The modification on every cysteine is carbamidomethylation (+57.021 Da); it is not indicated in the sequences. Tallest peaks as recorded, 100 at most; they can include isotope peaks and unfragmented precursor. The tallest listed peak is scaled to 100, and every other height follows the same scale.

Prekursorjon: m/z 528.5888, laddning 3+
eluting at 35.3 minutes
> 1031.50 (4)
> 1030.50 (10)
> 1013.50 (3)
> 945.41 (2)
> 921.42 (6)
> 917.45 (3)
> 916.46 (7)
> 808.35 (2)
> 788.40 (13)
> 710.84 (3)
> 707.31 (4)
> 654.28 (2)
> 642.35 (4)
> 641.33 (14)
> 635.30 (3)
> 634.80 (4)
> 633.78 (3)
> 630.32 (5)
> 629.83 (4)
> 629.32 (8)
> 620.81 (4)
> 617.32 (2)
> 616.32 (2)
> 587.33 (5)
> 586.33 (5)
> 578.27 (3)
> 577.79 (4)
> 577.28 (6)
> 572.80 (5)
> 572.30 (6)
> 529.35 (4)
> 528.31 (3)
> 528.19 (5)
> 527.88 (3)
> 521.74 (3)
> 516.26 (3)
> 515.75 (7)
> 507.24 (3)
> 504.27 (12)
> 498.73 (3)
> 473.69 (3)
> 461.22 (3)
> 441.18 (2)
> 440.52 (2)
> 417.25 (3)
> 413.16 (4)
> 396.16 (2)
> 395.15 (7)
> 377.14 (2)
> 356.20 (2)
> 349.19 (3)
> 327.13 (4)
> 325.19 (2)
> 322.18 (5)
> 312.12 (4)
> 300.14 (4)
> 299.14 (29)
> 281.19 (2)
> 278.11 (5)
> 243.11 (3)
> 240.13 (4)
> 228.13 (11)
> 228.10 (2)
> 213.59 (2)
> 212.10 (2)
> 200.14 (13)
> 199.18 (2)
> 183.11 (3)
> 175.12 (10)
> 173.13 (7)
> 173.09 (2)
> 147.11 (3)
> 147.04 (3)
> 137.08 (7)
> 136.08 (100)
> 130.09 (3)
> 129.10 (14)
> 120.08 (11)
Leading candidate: YYNLNQFHSIER
ID confidence: fairly high, 90%
Not ruled out: none in contention
Mods: none; Calculated monoisotopic mass: 1582.7528 Da; Precursor error: -5.2 ppm; Explained intensity: 65%; Protein match: Peptidyl-prolyl cis-trans isomerase sig-7 (sig-7, G5EEW6); Location: 36-47; Species: Caenorhabditis elegans; Observed mass: 1582.745 Da
Labelled peaks:
- y1, 175.12
- y3, 417.25
- y4, 504.27
- y5, 641.33
- y6, 788.40
- y7, 916.46
- y8, 1030.50
- y8++, 515.75
- y9++, 572.30
- y10++, 629.32
- y11++, 710.84
- b2, 327.13
- b3, 441.18
- y8-NH3++, 507.24
- y10-NH3++, 620.81
- a2, 299.14
- internal NL-CO, 200.14
- internal NL, 228.13
- internal NQ, 243.11
- internal YN, 278.11
- imm. F, 120.08
- imm. Y, 136.08
- imm. Y isotope, 137.08
- a2 isotope, 300.14
- y8++ isotope, 516.26
- y9++ isotope, 572.80
- y10++ isotope, 629.83
- y10++ 2nd isotope, 630.32
- y7 isotope, 917.45
- y8 isotope, 1031.50

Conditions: organism=Caenorhabditis elegans. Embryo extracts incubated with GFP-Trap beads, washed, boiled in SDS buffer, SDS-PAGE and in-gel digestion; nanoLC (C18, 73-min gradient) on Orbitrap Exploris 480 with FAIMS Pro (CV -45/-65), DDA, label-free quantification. The sample: material: embryos; treatment: heat stress (26 °C); extract: GFP-Trap immunoprecipitation. Enzyme used for proteolysis: trypsin. Spectra were recorded on Orbitrap Exploris 480 using HCD fragmentation.